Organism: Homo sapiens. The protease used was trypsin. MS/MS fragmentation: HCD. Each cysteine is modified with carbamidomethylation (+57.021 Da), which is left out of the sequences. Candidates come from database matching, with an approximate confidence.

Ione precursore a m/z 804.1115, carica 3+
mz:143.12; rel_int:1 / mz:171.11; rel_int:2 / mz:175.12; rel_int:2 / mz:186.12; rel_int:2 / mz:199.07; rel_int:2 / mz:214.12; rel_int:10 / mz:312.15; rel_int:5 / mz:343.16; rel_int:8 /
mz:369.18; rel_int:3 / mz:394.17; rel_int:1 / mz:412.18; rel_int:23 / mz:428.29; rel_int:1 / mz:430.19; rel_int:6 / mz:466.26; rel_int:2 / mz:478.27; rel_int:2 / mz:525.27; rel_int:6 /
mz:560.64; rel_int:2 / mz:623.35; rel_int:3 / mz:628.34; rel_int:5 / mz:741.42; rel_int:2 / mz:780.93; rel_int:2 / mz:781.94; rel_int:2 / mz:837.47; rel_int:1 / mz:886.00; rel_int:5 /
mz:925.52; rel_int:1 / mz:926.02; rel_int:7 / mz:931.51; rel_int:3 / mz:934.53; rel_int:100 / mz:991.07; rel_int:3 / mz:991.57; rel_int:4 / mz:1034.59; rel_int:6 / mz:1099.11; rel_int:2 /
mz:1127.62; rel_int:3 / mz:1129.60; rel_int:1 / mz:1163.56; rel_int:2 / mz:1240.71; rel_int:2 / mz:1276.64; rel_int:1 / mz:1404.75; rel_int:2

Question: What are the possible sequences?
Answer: (carb)-GLESLPPLRPQQNPVLPVAGER 0.99

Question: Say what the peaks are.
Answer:
143.12  int. VA-CO
171.11  int. VA
175.12  y1
186.12  a2
214.12  b2
343.16  b3
412.18  b4-H2O
430.19  b4
525.27  b5-H2O
628.34  y6
741.42  y7
780.93  y14^2+
837.47  y15^2+
886.00  y16^2+
925.52  y17-H2O^2+
926.02  y17-NH3^2+
931.51  b17-H2O^2+
934.53  y17^2+
991.07  y18^2+
991.57  y18^2+ isotope
1034.59  y19^2+
1099.11  y20^2+
1404.75  y13

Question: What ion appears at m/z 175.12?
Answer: m/z 175.12 is y1: the last residue (R), charge 1+.